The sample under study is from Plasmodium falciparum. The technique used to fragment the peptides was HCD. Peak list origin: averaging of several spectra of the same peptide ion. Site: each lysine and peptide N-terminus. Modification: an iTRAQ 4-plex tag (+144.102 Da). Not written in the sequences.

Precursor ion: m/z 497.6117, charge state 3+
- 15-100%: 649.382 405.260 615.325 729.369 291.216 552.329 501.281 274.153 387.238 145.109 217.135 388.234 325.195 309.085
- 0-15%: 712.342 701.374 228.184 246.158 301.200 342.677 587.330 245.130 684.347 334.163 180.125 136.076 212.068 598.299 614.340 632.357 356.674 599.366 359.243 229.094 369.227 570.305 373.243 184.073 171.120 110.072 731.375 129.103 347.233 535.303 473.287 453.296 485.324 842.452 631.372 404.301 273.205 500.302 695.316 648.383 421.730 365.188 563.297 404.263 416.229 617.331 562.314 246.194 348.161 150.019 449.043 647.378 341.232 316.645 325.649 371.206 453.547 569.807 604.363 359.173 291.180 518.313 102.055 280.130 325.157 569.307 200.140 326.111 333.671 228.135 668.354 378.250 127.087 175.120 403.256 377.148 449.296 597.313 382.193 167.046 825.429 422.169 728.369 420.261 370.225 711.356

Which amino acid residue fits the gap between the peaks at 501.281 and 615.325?
The residue matching the gap of 114.044 is asparagine (N), residue mass 114.043.

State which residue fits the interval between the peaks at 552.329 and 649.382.
The gap comes to 97.053. The residue that fits is proline (P), residue mass 97.053.

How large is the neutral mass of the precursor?
1489.813 Da. Working: subtract the proton mass 1.00728 from the m/z, then multiply by 3.

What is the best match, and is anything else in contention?
EINNNLPFNK - confident

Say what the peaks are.
102.06 -> immonium E, 145.11 -> intact tag, 200.14 -> int. IN-CO, 217.14 -> int. PF-CO, 228.14 -> int. IN, 229.09 -> int. NN, 245.13 -> int. PF, 246.16 -> a1, 273.21 -> y1-H2O, 274.15 -> b1, 291.22 -> y1, 325.20 -> y4²⁺, 359.17 -> int. PFN, 359.24 -> a2, 369.23 -> b2-H2O, 370.23 -> b2-H2O+i, 387.24 -> b2, 388.23 -> y2-NH3, 405.26 -> y2, 473.29 -> a3, 501.28 -> b3, 535.30 -> y3-NH3, 552.33 -> y3, 587.33 -> a4, 597.31 -> b4-H2O, 598.30 -> b4-NH3, 615.33 -> b4, 631.37 -> y4-H2O, 632.36 -> y4-NH3, 649.38 -> y4, 701.37 -> a5, 711.36 -> b5-H2O, 712.34 -> b5-NH3, 729.37 -> b5, 825.43 -> b6-NH3, 842.45 -> b6

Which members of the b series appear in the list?
b1, b2, b3, b4, b5 and b6.

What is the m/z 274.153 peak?
For m/z 274.153, the assignment is b1: the first residue (E), charge 1+.

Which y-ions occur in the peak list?
y1, y2, y3 and y4.